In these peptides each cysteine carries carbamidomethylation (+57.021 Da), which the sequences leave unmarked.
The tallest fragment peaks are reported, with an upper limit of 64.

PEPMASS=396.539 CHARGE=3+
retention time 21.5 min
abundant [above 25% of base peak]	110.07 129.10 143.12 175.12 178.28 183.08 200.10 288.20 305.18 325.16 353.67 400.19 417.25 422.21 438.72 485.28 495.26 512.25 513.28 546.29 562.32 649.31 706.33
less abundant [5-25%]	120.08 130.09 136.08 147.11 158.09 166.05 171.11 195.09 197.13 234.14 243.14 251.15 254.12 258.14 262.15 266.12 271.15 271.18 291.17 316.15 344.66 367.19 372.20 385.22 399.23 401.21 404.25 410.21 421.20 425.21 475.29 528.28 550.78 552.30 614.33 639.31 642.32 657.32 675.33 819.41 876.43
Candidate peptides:
* NRELEEELR (confidence 99%)
Modified residues: none | Elemental formula: C48H82N16O19 | Calculated mass: 1186.5942 Da | Share of listed intensity explained: 34% | Bond coverage: 7 of 8 | From protein: C-Jun-amino-terminal kinase-interacting protein 4 (SPAG9, O60271) | Residues: 466-474 | Precursor neutral mass: 1186.595 Da | Stretches of unproven order: N1-R2
Marked peaks: 175.12 [y_1 +R]; 288.20 [y_2 +L]; 417.25 [y_3 +E]; 546.29 [y_4 +E]; 675.33 [y_5 +E]; 271.15 [b_2 +NR]; 400.19 [b_3 +E]; 513.28 [b_4 +L]; 642.32 [b_5 +E]; 158.09 [y_1-17]; 271.18 [y_2-17]; 399.23 [y_3-18]; 528.28 [y_4-18]; 657.32 [y_5-18]; 254.12 [b_2-17]; 372.20 [a_3]; 485.28 [a_4]; 614.33 [a_5]

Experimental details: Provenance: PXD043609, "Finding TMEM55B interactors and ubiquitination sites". The sample under study is from Homo sapiens. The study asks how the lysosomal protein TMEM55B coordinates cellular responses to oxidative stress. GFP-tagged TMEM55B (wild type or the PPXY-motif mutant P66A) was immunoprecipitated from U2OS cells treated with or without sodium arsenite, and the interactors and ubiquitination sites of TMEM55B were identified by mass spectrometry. Sample conditions: strain: U2OS; material: cells; genotype: overexpression of TMEM55B-GFP; extract: GFP immunoprecipitation, gel bands. Digest: trypsin. These are HCD spectra acquired on Orbitrap Fusion Lumos.